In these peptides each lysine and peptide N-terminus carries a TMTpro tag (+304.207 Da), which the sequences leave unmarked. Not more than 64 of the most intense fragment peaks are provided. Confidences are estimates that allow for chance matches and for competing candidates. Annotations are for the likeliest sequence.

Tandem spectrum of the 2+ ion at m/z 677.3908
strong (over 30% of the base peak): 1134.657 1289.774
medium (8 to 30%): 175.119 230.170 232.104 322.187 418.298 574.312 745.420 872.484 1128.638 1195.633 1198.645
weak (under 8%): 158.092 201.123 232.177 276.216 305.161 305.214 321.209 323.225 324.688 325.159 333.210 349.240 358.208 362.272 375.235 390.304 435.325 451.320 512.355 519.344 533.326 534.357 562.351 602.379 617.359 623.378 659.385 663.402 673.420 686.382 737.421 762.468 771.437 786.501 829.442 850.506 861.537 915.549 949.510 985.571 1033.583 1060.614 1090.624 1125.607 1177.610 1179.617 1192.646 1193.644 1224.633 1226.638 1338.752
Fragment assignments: 158.09 y1-NH3; 175.12 y1; 305.21 cleaved tag; 358.21 y3-NH3; 375.24 y3; 390.30 a1; 418.30 b1; 519.34 b2; 602.38 b3-CH4SO; 617.36 y5; 673.42 b4-CH4SO; 737.42 b4; 771.44 y7-CH4SO; 786.50 b5-CH4SO; 850.51 b5; 872.48 y8-CH4SO; 915.55 b6-CH4SO
Best match: ITM[+15.9949]AIETVR
Confidence in the match: strong
Mods: oxidation on M3; Mass error: +0.9 ppm; Bonds covered: 6 of 8; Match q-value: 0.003; Organism: Mus musculus

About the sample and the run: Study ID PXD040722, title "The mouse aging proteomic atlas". Sample organism: Mus musculus. The peptides result from digestion with trypsin. Data acquired on Orbitrap Fusion Lumos.